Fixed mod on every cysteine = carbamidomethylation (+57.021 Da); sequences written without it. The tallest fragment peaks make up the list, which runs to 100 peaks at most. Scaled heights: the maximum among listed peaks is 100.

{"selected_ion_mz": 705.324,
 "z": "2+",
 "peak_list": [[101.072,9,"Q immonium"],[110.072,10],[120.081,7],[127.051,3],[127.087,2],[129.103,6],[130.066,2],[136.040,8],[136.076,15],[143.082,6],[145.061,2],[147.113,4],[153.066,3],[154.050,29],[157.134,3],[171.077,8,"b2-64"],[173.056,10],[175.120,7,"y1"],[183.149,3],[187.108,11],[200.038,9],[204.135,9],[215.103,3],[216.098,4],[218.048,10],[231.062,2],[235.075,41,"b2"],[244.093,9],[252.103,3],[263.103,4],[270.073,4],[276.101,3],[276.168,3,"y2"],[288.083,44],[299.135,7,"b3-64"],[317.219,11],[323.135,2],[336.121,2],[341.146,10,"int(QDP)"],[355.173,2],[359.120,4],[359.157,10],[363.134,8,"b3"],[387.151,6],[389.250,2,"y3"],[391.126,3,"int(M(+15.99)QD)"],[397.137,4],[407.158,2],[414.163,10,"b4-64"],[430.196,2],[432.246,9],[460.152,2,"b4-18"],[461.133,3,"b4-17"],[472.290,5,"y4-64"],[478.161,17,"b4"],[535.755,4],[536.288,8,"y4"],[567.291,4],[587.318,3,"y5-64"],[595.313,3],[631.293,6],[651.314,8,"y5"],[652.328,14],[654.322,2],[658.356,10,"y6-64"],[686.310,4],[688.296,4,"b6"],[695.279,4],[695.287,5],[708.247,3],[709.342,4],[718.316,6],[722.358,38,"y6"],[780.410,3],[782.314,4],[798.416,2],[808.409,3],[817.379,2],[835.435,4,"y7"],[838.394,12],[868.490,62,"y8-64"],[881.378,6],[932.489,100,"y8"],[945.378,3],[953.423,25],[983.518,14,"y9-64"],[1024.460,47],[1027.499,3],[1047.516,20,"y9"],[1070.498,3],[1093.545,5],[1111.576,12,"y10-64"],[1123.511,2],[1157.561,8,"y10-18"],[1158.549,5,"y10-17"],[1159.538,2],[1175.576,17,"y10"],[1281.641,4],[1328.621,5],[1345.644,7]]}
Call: SM(+15.99)QDPIADM(+15.99)LTR
Chance of being right: 0.99
Mods: oxidation on M2 and oxidation on M9
Matched intensity: 48%
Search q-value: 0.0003
Protein match: Small ribosomal subunit protein uS8 (rpsH, A0A267W860)
Position in protein: 2-13
Species: Enterobacter cloacae

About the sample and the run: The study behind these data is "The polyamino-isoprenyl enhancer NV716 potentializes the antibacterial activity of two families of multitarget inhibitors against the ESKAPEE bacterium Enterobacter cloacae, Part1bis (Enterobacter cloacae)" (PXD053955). The sample derives from Enterobacter cloacae. Sample details: strain: ATCC 23355; material: cell lysate; extract: streptavidin enrichment of click-labelled proteins. The digest was prepared with trypsin. Instrument = Q Exactive Plus. These are deconvoluted peaks, so an ion of higher charge, the precursor included, can appear at its 1+ m/z.